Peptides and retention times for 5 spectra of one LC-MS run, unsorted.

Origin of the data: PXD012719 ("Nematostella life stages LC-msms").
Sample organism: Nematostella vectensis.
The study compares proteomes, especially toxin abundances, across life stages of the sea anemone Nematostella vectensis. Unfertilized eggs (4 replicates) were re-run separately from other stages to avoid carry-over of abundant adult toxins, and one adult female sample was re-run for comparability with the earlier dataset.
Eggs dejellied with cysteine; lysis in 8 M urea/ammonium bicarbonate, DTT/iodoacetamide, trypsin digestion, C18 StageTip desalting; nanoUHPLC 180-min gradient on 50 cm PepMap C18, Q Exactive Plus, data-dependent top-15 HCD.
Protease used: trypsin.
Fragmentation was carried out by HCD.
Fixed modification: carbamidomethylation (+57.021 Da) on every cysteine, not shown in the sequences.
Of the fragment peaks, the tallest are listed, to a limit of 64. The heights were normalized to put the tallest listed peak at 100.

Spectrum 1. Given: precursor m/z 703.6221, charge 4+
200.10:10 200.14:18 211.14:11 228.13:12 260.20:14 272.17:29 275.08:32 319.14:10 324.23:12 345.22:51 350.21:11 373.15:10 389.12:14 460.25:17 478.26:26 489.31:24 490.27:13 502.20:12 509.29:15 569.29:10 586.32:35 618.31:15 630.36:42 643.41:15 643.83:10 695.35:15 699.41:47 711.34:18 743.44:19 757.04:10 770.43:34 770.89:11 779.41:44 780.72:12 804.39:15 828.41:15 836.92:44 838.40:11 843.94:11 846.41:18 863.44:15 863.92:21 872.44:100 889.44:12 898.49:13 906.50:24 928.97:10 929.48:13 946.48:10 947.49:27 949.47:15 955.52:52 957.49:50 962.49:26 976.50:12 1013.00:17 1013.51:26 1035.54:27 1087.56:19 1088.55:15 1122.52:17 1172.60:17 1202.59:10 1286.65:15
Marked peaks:
- y3, 345.22
- y4, 460.25
- y6, 630.36
- y7, 743.44
- y8, 906.50
- y9, 1035.54
- y10, 1172.60
- y11, 1286.65
- y11^2, 643.83
- y14^2, 779.41
- y15^2, 836.92
- y16^2, 872.44
- y17^2, 928.97
- y18^2, 957.49
- b5, 586.32
- b6, 699.41
- b6^2, 350.21
- b7, 770.43
- b8, 898.49
- b9, 955.52
- b9^2, 478.26
- y14-NH3^2, 770.89
- y15-NH3^2, 828.41
- y16-NH3^2, 863.92
- y19-NH3^2, 1013.00
- b2-NH3, 211.14
- b5-NH3, 569.29
- internal AQ, 200.10
- internal LN-CO, 200.14
- internal LN, 228.13
- y17^2 isotope, 929.48
- y19-NH3^2 isotope, 1013.51
Candidates: {"KVETQLAQGIADGTLNHEYLGIDGLR": 0.99}
Elution time: 98.8 minutes

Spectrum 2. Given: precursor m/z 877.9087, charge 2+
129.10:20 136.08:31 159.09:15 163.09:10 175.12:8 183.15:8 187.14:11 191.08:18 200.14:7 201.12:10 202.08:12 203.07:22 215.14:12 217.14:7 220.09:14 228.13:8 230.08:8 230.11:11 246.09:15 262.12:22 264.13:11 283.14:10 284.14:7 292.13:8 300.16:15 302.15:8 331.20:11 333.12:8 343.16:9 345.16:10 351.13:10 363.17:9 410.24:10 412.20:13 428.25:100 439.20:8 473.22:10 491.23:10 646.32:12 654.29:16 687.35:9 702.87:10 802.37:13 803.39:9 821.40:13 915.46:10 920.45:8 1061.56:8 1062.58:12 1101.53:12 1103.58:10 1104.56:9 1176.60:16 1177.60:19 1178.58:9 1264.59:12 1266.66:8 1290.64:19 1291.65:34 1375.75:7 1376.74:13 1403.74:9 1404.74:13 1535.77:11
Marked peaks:
- y3, 331.20
- y4, 428.25
- y7, 687.35
- y8, 802.37
- y9, 915.46
- y10, 1101.53
- y11, 1264.59
- b1, 191.08
- b2, 262.12
- b3, 363.17
- b4, 491.23
- b5, 654.29
- y1-H2O, 129.10
- y4-H2O, 410.24
- b3-H2O, 345.16
- b4-H2O, 473.22
- a1, 163.09
- imm(Y), 136.08
- imm(W), 159.09
Candidates: {"(+43.01)-FATQYWIDMGAPPSK": 0.90}
Elution time: 139.2 minutes

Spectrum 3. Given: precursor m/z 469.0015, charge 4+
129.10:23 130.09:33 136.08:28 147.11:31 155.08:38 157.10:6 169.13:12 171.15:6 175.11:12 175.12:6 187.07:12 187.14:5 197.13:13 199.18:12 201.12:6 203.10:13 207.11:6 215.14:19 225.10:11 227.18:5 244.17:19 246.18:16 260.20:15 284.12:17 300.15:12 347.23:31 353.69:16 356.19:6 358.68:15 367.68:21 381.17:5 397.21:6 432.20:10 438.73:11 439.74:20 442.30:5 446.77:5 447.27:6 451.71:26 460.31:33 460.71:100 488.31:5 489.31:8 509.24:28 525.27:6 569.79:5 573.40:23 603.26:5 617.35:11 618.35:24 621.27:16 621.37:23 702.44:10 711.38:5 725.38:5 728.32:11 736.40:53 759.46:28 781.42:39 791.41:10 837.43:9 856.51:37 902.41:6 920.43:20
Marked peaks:
- y1, 147.11
- y2, 246.18
- y3, 347.23
- y4, 460.31
- y5, 573.40
- y6, 702.44
- y7, 759.46
- y8, 856.51
- b6, 621.27
- b7^2, 367.68
- b8^2, 432.20
- b9, 920.43
- b9^2, 460.71
- b10^2, 509.24
- y1-H2O, 129.10
- y1-NH3, 130.09
- y4-H2O, 442.30
- y12-NH3^2, 618.35
- b6-H2O, 603.26
- b7-H2O^2, 358.68
- b9-H2O, 902.41
- b9-H2O^2, 451.71
- internal GP, 155.08
- internal EG, 187.07
- internal LT-CO, 187.14
- internal LT-H2O, 197.13
- internal IL-CO, 199.18
- internal SL, 201.12
- internal LT, 215.14
- internal IL, 227.18
- internal EGP, 284.12
- internal LEG, 300.15
- internal EGPP, 381.17
- internal LEGP, 397.21
Candidates: {"TGHHTSLEGPPGEILTVK": 0.99}
Elution time: 59.9 minutes

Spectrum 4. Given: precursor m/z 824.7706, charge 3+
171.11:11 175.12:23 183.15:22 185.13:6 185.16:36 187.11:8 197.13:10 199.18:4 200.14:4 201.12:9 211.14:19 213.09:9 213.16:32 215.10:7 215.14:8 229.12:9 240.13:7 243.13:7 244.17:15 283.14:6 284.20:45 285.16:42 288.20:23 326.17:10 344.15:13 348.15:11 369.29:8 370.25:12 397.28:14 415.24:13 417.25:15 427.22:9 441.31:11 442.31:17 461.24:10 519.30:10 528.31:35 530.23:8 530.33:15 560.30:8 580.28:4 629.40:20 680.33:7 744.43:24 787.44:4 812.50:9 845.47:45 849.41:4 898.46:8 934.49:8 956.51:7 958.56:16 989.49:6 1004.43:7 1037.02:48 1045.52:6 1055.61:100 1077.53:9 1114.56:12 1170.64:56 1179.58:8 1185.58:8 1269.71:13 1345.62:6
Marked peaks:
- y1, 175.12
- y2, 288.20
- y3, 417.25
- y4, 530.33
- y5, 629.40
- y6, 744.43
- y7, 845.47
- y8, 958.56
- y9, 1055.61
- y10, 1170.64
- y11, 1269.71
- b2, 213.16
- b3, 284.20
- b4, 397.28
- b8, 787.44
- b10, 1045.52
- y9-H2O^2, 519.30
- b9-H2O, 898.46
- b12-H2O, 1185.58
- a2, 185.16
- a4, 369.29
- internal AV, 171.11
- internal PL-CO, 183.15
- internal IA, 185.13
- internal VD-CO, 187.11
- internal LT-H2O, 197.13
- internal PL, 211.14
- internal DP, 213.09
- internal VD, 215.10
- internal LT, 215.14
- internal IE, 243.13
- internal DPL, 326.17
- internal DPLT, 427.22
Candidates: {"VIAIMGTTEESAVDPLTDVIELR": 0.99}
Elution time: 137.5 minutes

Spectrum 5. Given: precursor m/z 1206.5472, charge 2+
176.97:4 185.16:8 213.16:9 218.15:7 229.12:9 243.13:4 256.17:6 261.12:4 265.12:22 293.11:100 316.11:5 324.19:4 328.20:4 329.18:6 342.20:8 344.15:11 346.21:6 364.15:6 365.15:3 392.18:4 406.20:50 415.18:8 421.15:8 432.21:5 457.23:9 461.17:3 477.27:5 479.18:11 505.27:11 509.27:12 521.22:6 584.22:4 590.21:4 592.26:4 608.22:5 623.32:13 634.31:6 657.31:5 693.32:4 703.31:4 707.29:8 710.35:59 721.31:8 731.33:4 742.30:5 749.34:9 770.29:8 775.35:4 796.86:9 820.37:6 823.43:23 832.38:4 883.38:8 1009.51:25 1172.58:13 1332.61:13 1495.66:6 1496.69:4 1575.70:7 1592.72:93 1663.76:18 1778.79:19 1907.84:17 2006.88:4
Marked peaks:
- y2, 218.15
- y3, 346.21
- y4, 509.27
- y5, 623.32
- y6, 710.35
- y7, 823.43
- y8, 1009.51
- y9, 1172.58
- y10, 1332.61
- y11, 1495.66
- y12, 1592.72
- y12^2, 796.86
- y13, 1663.76
- y13^2, 832.38
- y14, 1778.79
- y15, 1907.84
- y16, 2006.88
- b2, 293.11
- b3, 406.20
- b4, 505.27
- b5, 634.31
- b6, 749.34
- b7, 820.37
- y3-H2O, 328.20
- y3-NH3, 329.18
- y6-NH3, 693.32
- y12-NH3, 1575.70
- b6-H2O, 731.33
- a2, 265.12
- a4, 477.27
- internal IV-CO, 185.16
- internal IV, 213.16
- internal VE, 229.12
- internal EI, 243.13
- internal PY, 261.12
- internal EDA, 316.11
- internal EIV-H2O, 324.19
- internal EIV, 342.20
- internal VED, 344.15
- internal SNY, 365.15
- internal VEDA, 415.18
- internal PYC, 421.15
- internal IVED, 457.23
- internal PYCY, 584.22
- internal PYCYW, 770.29
- internal PYCYWI, 883.38
Candidates: {"YEIVEDAPYCYWISNYQAK": 0.99}
Elution time: 119.5 minutes